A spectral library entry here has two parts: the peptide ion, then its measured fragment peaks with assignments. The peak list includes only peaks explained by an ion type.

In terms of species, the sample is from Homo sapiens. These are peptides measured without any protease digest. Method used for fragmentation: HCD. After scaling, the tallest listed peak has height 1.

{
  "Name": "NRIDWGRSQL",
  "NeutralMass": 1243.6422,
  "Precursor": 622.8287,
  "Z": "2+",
  "peaks": [[216.098, 0.15, "internal SQ"], [242.150, 0.05, "y2-H2O"], [243.135, 0.06, "y2-NH3"], [254.125, 0.28, "b2-NH3"], [260.160, 0.03, "y2"], [271.151, 0.16, "b2"], [330.167, 0.09, "y3-NH3"], [347.191, 0.06, "y3"], [367.210, 0.05, "b3-NH3"], [384.238, 0.05, "b3"], [441.223, 0.03, "b7-NH3(2+)"], [449.737, 0.16, "b7(2+)"], [482.235, 0.09, "b4-NH3"], [484.241, 0.03, "b8-H2O(2+)"], [484.738, 0.05, "b8-NH3(2+)"], [493.252, 0.08, "b8(2+)"], [499.263, 0.88, "b4"], [548.768, 0.03, "b9-NH3(2+)"], [557.285, 0.11, "b9(2+)"], [560.315, 0.08, "y5"], [565.805, 0.04, "y9(2+)"], [613.818, 0.12, "prec-H2O(2+)"], [614.317, 0.65, "prec-NH3(2+)"], [685.341, 0.07, "b5"], [729.366, 0.04, "y6-NH3"], [742.363, 0.07, "b6"], [746.394, 1.00, "y6"], [843.408, 0.04, "y7-H2O"], [861.420, 0.29, "y7"], [881.442, 0.12, "b7-NH3"], [968.469, 0.07, "b8-NH3"], [974.502, 0.26, "y8"]]
}
Match probability: 99%

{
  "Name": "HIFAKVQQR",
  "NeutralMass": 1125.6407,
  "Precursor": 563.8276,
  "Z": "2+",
  "peaks": [[110.071, 0.19, "H immonium"], [175.119, 0.04, "y1"], [223.155, 0.55, "a2"], [251.150, 0.39, "b2"], [380.208, 0.07, "b3-H2O"], [398.218, 0.04, "b3"], [495.299, 0.08, "y8(2+)"], [530.306, 0.05, "y4"], [658.403, 0.06, "y5"], [729.436, 0.13, "y6"], [859.481, 0.03, "y7-NH3"], [876.506, 1.00, "y7"], [989.588, 0.19, "y8"]]
}
Match probability: 99%

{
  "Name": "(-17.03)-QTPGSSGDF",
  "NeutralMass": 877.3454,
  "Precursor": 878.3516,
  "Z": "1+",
  "peaks": [[166.088, 0.10, "y1"], [185.092, 0.71, "a2"], [213.087, 0.30, "b2"], [224.105, 0.13, "internal PGS-H2O"], [242.077, 0.61, "internal SGD-H2O"], [242.113, 0.38, "internal PGS"], [260.087, 0.56, "internal SGD"], [281.113, 0.20, "y2"], [282.144, 0.41, "a3"], [310.143, 0.09, "b3"], [338.137, 0.05, "y3"], [407.158, 0.10, "y4-H2O"], [425.169, 0.29, "y4"], [436.186, 0.08, "b5-H2O"], [454.193, 1.00, "b5"], [541.228, 0.08, "b6"], [598.249, 0.09, "b7"], [713.271, 0.08, "b8"]]
}
Match probability: 99%

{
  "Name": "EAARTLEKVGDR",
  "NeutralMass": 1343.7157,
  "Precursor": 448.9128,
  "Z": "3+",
  "peaks": [[112.087, 0.06, "R-NH3 immonium"], [173.092, 0.18, "a2"], [175.119, 0.44, "y1"], [279.157, 0.06, "y5-NH3(2+)"], [287.669, 0.08, "y5(2+)"], [330.139, 0.08, "y3-NH3"], [347.167, 0.80, "y3"], [410.215, 0.17, "b4-H2O"], [428.227, 0.07, "b4"], [442.909, 0.28, "prec-H2O(3+)"], [446.236, 1.00, "y4"], [490.781, 0.06, "b9-H2O(2+)"], [499.784, 0.06, "b9(2+)"], [511.262, 0.25, "b5-H2O"], [529.272, 0.05, "b5"], [564.314, 0.05, "y10-NH3(2+)"], [564.821, 0.07, "y10-NH3(2+) M+1"], [572.823, 0.24, "y10(2+)"], [574.331, 0.31, "y5"], [608.346, 0.24, "y11(2+)"], [614.358, 0.09, "a6"], [624.346, 0.19, "b6-H2O"], [642.353, 0.12, "b6"], [703.376, 0.14, "y6"], [743.403, 0.14, "a7"], [753.389, 0.42, "b7-H2O"], [771.400, 0.29, "b7"], [881.479, 0.09, "b8-H2O"], [899.494, 0.11, "b8"]]
}
Match probability: 99%